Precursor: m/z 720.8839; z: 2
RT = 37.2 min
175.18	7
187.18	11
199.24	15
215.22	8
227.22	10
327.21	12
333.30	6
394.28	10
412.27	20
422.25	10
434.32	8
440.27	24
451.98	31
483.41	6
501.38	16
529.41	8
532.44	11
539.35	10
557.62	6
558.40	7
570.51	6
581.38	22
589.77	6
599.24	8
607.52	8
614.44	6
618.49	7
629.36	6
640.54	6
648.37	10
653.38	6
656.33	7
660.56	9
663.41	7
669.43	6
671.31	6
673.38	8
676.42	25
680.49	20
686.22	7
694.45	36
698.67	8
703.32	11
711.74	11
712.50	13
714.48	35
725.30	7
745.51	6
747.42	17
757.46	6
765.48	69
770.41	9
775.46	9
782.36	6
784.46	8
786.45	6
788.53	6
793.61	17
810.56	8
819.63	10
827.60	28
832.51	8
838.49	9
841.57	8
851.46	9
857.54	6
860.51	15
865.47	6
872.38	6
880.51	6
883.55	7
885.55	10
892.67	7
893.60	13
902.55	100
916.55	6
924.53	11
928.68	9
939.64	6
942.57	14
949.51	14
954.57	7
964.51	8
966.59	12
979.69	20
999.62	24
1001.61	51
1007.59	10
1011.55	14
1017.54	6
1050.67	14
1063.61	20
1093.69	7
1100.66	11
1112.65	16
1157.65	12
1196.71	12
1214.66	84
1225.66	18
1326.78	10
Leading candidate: (-17.03)-QNTIVHALFTTGR
Confidence: firm, 99%
Not ruled out: nothing close
PTMs: cyclisation to pyroglutamate on the N-terminus
Formula: C64H101N19O19
Precursor mass error: +0.8 ppm
Bonds covered: 9 of 12
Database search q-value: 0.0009
Observed mass: 1439.753 Da
Stretches of unproven order: Q1-T3, T11-G12
Identified fragments: [(175.18, "y1+"), (215.22, "y2-NH3+"), (327.21, "b3+"), (333.30, "y3+"), (412.27, "a4+"), (422.25, "b4-H2O+"), (434.32, "y4+"), (440.27, "b4+"), (451.98, "y8++"), (501.38, "y9++"), (539.35, "b5+"), (581.38, "y5+"), (648.37, "a6+"), (676.42, "b6+"), (694.45, "y6+"), (747.42, "b7+"), (765.48, "y7+"), (832.51, "a8+"), (860.51, "b8+"), (885.55, "y8-NH3+"), (902.55, "y8+"), (1001.61, "y9+"), (1007.59, "b9+")]

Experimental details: Sample conditions: run type: fraction series; organism: Candidatus Nanohaloarchaeum antarcticus with Halorubrum lacusprofundi (enrichment co-culture); material: cells (whole cell protein extract); extract: SDS-PAGE gel slice, in-gel trypsin digest; fraction: gel slice below 52 kDa. Cleavage enzyme: trypsin. Acquisition was done on Orbitrap Fusion Lumos. Fragment masses are of low resolution, good to about 0.5 m/z.